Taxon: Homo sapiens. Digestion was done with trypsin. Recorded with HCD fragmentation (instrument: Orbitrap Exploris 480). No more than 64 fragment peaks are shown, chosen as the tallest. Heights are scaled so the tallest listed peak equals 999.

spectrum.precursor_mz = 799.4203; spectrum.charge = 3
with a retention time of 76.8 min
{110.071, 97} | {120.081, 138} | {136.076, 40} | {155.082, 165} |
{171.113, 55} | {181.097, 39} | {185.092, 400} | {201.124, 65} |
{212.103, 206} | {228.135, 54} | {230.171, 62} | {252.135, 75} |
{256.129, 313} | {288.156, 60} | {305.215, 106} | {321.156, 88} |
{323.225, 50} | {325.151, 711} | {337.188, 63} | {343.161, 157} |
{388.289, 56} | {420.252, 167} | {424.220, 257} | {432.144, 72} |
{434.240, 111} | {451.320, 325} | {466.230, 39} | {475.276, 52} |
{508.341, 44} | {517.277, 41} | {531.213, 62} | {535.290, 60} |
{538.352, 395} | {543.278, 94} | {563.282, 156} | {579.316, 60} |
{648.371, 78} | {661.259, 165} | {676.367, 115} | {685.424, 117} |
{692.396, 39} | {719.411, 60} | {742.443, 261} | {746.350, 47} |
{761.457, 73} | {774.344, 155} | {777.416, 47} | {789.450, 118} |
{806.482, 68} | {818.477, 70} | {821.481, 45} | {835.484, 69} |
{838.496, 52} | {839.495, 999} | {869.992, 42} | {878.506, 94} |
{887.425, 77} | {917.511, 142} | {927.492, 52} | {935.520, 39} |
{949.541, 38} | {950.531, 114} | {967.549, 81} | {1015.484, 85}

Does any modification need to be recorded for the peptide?
Yes, specifically acetylation on the N-terminus, phosphorylation on S10 and a TMTpro tag on K20.

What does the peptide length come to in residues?
20 residues long.

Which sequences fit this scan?
[Acetyl]-AAASVTPPGS[Phospho]LELLQPGFSK[TMTpro], secure

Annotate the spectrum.
mz,ion
451.32,y1
538.35,y2
685.42,y3
742.44,y4
839.50,y5
420.25,y5 2+
967.55,y6
927.49,y14 2+
185.09,b2
256.13,b3
343.16,b4
543.28,b6
821.48,y5-H2O
949.54,y6-H2O
950.53,y6-NH3
475.28,y6-H2O 2+
878.51,y14-H3PO4 2+
325.15,b4-H2O
424.22,b5-H2O
228.14,a3
155.08,internal PG
201.12,internal VT
252.14,internal PPG
288.16,internal SVT
661.26,internal PPGS[Phospho]LE
120.08,imm. F
305.22,intact tag

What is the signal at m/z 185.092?
m/z 185.092 is labelled b2, which refers to the first 2 residues (AA), charge 1+.

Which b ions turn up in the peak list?
b2, b3, b4 and b6.

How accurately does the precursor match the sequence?
The calculated m/z is 799.4193, so the error is +1.2 ppm.